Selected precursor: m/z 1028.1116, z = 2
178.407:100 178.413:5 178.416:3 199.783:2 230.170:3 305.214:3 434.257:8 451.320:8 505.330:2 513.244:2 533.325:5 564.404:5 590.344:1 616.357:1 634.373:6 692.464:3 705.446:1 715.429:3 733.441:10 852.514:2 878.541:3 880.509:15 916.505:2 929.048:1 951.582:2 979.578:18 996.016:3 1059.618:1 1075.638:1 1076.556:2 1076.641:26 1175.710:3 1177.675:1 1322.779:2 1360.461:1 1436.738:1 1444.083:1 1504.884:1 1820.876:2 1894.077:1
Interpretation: [TMTpro]-EVTVFVPTWQLK[TMTpro]
Reliability: 0.99
Other possibilities: none found
Mods: a TMTpro tag on the N-terminus and a TMTpro tag on K12
Theoretical neutral mass: 2054.2061 Da
Intensity explained: 40%
Bond coverage: 10 of 11
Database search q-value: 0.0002
Protein: Protein NYNRIN (NYNRIN, Q9P2P1)
Residues: 831-842
Fragment ions: {"b6+": 979.58, "b5+": 880.51, "b4+": 733.44, "y1+": 451.32, "b1+": 434.26, "b3+": 634.37, "y2+": 564.40, "b2+": 533.33, "y3+": 692.46, "y7+": 1175.71, "y4+": 878.54, "b4-H2O+": 715.43, "tag ion": 305.21, "a5+": 852.51, "a6+": 951.58, "y8+": 1322.78, "int PTWQ": 513.24, "a2+": 505.33, "y6-NH3+": 1059.62, "a4+": 705.45, "b3-H2O+": 616.36, "y10-H2O+": 1504.88, "b8+": 1177.68}

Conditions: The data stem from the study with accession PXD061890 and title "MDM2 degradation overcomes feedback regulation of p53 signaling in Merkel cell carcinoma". Origin (species): Homo sapiens. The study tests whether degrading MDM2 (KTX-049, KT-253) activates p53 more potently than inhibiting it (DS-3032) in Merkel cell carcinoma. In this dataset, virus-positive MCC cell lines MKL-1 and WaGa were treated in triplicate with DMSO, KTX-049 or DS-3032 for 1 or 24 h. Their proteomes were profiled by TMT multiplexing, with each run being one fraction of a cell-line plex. The digestion used trypsin. Mass spectrometer: Orbitrap Fusion Lumos. Fragmentation method: HCD.